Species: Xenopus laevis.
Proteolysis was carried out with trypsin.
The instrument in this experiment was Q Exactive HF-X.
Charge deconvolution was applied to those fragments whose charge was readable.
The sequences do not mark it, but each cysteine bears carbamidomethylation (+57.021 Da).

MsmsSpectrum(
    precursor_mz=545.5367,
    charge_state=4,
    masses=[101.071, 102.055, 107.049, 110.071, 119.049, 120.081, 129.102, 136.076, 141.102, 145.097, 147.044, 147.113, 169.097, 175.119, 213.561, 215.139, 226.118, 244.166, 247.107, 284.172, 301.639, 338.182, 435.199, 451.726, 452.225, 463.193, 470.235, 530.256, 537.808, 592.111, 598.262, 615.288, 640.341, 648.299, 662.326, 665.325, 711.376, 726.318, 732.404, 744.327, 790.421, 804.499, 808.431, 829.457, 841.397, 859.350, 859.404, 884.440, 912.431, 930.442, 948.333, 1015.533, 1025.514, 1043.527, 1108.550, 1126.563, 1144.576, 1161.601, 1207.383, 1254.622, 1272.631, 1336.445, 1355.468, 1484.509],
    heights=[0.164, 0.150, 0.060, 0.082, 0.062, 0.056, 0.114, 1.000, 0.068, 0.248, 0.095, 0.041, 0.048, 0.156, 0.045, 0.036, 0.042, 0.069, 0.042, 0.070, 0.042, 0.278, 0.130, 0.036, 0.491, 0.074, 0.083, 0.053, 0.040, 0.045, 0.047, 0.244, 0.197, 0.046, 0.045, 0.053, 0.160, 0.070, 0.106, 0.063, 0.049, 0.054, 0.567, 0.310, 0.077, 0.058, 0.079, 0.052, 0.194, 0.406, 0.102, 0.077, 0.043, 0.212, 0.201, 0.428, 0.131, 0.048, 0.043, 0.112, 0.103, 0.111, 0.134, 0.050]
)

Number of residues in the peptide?
Its length is 20 residues.

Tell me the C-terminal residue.
Lysine [K].

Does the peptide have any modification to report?
No, none.

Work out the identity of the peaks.
147.113 = y1 +K; 284.172 = y2 +H; 470.235 = y4 +GE; 640.341 = y6 +GL; 711.376 = y7 +A; 808.431 = y8 +P; 859.404 = b7; 930.442 = b8 +A; 1043.527 = b9 +L; 1144.576 = b10 +T; 1272.631 = b11 +Q; 129.102 = y1-H2O; 452.225 = y4-H2O; 790.421 = y8-H2O; 841.397 = b7-H2O; 912.431 = b8-H2O; 1025.514 = b9-H2O; 1126.563 = b10-H2O; 1254.622 = b11-H2O; 102.055 = a1; 215.139 = a2; 1015.533 = a9; 141.102 = int. PA-CO; 169.097 = int. PA; 226.118 = int. PAG; 101.071 = immonium Q; 110.071 = immonium H

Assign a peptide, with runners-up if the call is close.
{"ELHLDHNALTQVPAGLGEHK": 0.99}

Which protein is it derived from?
Decorin (dcn.L, Q66J59), residues 278 to 297; it is shared, with other genes numbering 1.